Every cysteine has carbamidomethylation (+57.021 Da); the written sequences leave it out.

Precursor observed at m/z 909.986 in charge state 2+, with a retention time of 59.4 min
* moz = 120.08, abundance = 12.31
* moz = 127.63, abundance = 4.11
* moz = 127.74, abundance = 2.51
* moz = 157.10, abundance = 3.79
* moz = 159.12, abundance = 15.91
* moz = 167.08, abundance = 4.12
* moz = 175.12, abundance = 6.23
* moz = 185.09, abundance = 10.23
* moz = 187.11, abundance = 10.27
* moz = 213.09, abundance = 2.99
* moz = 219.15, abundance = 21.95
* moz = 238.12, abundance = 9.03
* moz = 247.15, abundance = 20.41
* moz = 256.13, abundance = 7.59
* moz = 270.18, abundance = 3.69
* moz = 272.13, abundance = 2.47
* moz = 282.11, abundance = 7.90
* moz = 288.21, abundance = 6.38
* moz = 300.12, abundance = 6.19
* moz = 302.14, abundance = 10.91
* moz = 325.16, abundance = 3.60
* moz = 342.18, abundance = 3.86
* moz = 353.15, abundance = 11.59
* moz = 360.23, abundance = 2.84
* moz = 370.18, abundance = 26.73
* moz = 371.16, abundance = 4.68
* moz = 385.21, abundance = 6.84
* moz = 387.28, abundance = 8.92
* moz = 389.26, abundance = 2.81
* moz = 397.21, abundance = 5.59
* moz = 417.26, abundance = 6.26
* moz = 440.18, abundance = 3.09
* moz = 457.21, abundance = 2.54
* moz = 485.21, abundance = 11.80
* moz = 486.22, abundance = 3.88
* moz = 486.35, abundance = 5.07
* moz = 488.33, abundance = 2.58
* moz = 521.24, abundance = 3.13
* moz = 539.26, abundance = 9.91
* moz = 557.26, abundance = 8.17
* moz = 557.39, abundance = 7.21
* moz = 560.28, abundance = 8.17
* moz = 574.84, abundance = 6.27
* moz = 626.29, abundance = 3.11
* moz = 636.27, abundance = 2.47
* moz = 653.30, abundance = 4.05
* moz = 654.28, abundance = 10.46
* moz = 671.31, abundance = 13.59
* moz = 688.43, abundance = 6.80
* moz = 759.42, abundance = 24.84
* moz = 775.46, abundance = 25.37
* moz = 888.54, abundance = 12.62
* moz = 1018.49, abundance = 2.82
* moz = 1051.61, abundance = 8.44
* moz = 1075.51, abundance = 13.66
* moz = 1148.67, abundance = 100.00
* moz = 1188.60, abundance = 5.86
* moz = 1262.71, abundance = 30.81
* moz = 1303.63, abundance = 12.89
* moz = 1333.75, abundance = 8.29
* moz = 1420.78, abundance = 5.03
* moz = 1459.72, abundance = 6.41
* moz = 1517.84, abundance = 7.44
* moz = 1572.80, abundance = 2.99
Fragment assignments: y10 at 1148.67, y11 at 1262.71, internal PSAN at 370.18, y7 at 775.46, y14 2+ at 759.42, a2 at 159.12, b7 at 671.31, y8 at 888.54, b3 at 302.14, b7-NH3 at 654.28, b2 at 187.11, internal PS at 185.09, b6-H2O at 539.26, internal PSA-H2O at 238.12, y3 at 387.28, y9 at 1051.61, y12 at 1333.75, b6 at 557.26, internal DPS-H2O at 282.11, internal PSA at 256.13, y14 at 1517.84, y5 at 557.39, y6 at 688.43, y2 at 288.21, y10 2+ at 574.84, y1 at 175.12, internal DPS at 300.12, y4 at 486.35, y13 at 1420.78, internal DPSA at 371.16, internal PS-H2O at 167.08, b7-H2O at 653.30, internal PS-CO at 157.10, internal AVV at 270.18, internal DP at 213.09
Proposed peptide: SVDPSANPYLSMAVVLR
Confidence in the match: 99%
Close rivals: -
Elemental formula: C80H131N21O25S | Monoisotopic mass: 1817.9346 Da | Share of listed intensity explained: 70% | Backbone bonds with an ion: 15 of 16 | Neutral mass: 1817.957 Da | Stretches of unproven order: S1-V2
Apparently also in the isolation window: FVLGVDLGTDEIYSYK, 2+, precursor 909.98. Ions: b2 at 247.15, b3 at 360.23, y3 at 397.21, b4 at 417.26, y4 at 560.28, y8 at 1018.49, y9 at 1075.51, y10 at 1188.60, y11 at 1303.63, y13 at 1459.72, y14 at 1572.80

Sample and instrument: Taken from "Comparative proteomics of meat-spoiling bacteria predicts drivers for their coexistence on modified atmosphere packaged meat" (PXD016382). The sample: material: bacterial cells; medium: meat simulation medium; time: exponential growth phase. Digestion protease: trypsin. Instrument and fragmentation method: Q Exactive HF-X, HCD.